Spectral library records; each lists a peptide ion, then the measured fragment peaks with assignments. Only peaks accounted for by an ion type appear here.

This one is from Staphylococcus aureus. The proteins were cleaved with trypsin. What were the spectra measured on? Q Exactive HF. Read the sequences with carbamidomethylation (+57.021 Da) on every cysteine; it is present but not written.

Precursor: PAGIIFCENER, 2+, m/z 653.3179
102.06,144 [immonium E] 112.09,90 [immonium R-NH3]
120.08,339 [immonium F] 141.10,504 [a2]
158.09,224 [y1-NH3] 169.10,469 [b2]
175.12,942 [y1] 226.12,999 [b3]
242.15,95 [int(AGI)] 311.21,494 [a4]
339.20,257 [b4] 418.21,95 [y3]
707.28,167 [y5] 854.35,459 [y6]
967.43,389 [y7] 1137.54,225 [y9]
1208.57,154 [y10]
ID confidence: secure

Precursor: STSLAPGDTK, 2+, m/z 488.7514
70.07,268 [immonium P] 74.06,163 [immonium T]
84.08,179 [immonium K-NH3] 86.10,914 [immonium L/I]
129.10,356 [y1-H2O] 130.09,96 [y1-NH3]
147.11,238 [y1] 161.09,398 [a2]
171.08,319 [b2-H2O] 189.09,236 [b2]
226.12,93 [int(APG)] 230.15,91 [y2-H2O]
248.16,483 [y2] 258.11,370 [b3-H2O]
270.11,323 [int(PGD)] 341.15,156 [int(APGD)]
371.16,143 [int(PGDT)] 420.21,83 [y4]
499.25,124 [y5-H2O] 517.26,999 [y5]
588.30,335 [y6] 788.41,83 [y8]
ID confidence: secure

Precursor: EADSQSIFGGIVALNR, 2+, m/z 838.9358
120.08,999 [immonium F] 175.12,306 [y1]
183.08,135 [b2-H2O] 298.10,130 [b3-H2O]
473.28,114 [y4] 572.35,152 [y5]
742.46,126 [y7] 799.48,465 [y8]
946.55,729 [y9] 1059.63,225 [y10]
1146.66,368 [y11]
ID confidence: secure